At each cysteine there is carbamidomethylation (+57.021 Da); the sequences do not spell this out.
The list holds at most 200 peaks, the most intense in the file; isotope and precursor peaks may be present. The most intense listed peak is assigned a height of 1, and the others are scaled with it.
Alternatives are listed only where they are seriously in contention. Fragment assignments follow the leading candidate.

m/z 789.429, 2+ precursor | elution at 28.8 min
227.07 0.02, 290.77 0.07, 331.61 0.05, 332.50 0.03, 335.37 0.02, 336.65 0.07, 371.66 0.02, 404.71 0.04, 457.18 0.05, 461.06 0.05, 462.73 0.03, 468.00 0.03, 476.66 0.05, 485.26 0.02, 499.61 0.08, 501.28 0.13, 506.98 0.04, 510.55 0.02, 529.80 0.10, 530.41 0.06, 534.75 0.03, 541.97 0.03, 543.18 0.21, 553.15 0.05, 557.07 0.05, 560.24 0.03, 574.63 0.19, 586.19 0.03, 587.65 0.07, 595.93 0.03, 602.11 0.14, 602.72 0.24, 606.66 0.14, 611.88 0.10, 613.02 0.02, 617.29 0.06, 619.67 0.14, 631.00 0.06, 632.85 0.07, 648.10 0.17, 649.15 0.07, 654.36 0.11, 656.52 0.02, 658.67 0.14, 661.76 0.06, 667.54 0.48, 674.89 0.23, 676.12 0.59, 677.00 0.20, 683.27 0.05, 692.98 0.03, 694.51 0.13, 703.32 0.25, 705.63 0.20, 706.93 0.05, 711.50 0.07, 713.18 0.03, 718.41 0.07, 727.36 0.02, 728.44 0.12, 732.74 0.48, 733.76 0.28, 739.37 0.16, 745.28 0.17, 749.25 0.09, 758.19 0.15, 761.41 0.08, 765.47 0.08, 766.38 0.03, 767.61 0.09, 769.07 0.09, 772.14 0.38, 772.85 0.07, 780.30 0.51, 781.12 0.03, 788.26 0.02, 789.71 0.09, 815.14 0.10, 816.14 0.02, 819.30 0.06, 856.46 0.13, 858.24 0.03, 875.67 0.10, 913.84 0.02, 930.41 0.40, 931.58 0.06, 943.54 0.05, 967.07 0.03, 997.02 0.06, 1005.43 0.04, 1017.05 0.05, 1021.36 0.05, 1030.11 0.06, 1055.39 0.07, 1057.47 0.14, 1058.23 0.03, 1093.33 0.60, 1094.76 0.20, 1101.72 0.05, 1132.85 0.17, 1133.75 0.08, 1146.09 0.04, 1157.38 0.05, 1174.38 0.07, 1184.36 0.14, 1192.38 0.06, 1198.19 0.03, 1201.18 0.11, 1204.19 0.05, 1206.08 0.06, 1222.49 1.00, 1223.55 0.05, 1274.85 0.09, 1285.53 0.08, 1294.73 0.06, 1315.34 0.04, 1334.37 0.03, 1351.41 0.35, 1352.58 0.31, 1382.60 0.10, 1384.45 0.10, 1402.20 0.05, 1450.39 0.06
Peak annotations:
m/z 227.07: b2
m/z 457.18: a4
m/z 461.06: y4
m/z 485.26: b4
m/z 611.88: y10^2
m/z 648.10: b5
m/z 649.15: b5 iso1
m/z 676.12: y11^2
m/z 703.32: y6
m/z 732.74: y12^2
m/z 745.28: b6-17
m/z 780.30: p-18^2
m/z 858.24: b7-17
m/z 930.41: y8
m/z 931.58: y8 iso1
m/z 1093.33: y9
m/z 1222.49: y10
m/z 1223.55: y10 iso1
m/z 1285.53: b11-18
m/z 1351.41: y11
m/z 1352.58: y11 iso1
Best match: ILEEYNIELEGKK
Confidence in the match: firm, 99%
Monoisotopic mass: 1576.8348 Da | Bonds covered: 7 of 12 | From protein: Bifunctional protein FolD (folD, A0A2T5IKH1) | Organism: Trichococcus patagoniensis | Observed mass: 1576.843 Da | Residues whose order the peaks leave open: N6-I7, E8-L9, E10-K13

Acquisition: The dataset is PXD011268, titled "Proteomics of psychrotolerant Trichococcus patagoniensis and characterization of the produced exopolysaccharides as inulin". The sample is from Trichococcus patagoniensis. Sample details: strain: DSM 18806T; material: cells; treatment: growth at 30 °C; extract: French press lysate, in-gel tryptic digest; fraction: gel slice c. The protease used was trypsin. Setup: LTQ Orbitrap, CID. The fragment scans are low resolution (about ±0.5 m/z).